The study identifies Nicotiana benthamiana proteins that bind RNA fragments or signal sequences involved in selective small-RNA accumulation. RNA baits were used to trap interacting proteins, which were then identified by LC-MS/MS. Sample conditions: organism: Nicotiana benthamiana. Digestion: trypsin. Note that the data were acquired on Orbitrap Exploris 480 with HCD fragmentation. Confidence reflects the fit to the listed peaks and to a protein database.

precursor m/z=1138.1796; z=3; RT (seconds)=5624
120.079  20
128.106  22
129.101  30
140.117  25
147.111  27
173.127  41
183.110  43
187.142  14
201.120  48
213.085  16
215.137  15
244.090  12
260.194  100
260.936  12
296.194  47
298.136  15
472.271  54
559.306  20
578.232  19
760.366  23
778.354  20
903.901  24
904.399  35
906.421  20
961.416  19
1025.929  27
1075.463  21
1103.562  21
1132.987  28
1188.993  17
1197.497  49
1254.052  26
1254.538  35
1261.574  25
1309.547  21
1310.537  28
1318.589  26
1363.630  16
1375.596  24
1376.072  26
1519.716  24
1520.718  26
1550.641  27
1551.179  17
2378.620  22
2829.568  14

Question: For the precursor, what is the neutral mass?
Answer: M = (m/z − 1.00728) × 3 = 3411.517 Da.

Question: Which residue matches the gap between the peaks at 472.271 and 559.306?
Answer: Gap of 87.035 observed, consistent with residue mass 87.032 for serine (S).

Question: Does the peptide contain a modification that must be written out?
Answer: Modifications to report: none.

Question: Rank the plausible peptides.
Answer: VTLSDFDQIEDVEDGDDGVEEERNFSPDLK (0.99)

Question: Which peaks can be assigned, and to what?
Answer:
- imm. F, 120.079
- y1-H2O+, 129.101
- y1+, 147.111
- a2+, 173.127
- b2-H2O+, 183.110
- internal TL-CO, 187.142
- b2+, 201.120
- internal PD, 213.085
- internal TL, 215.137
- internal DQ, 244.090
- y2+, 260.194
- b3-H2O+, 296.194
- y4+, 472.271
- y5+, 559.306
- y13++, 760.366
- b7+, 778.354
- y16++, 903.901
- y16++ 13C, 904.399
- b8+, 906.421
- y17++, 961.416
- y18++, 1025.929
- y19++, 1075.463
- y20++, 1132.987
- y21-NH3++, 1188.993
- y21++, 1197.497
- y22++, 1254.052
- y23-NH3++, 1309.547
- y11+, 1363.630
- y24++, 1375.596
- y13+, 1519.716
- y13+ 13C, 1520.718

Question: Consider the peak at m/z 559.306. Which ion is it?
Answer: Peak at m/z 559.306, assigned y5+: the last 5 residues (SPDLK), charge 1+.

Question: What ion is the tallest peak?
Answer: The ion at m/z 260.194 is y2+, corresponding to the last 2 residues (LK), charge 1+.

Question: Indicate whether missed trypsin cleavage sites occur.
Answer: Uncut after R23; total 1.

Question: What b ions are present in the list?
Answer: b2, b7 and b8.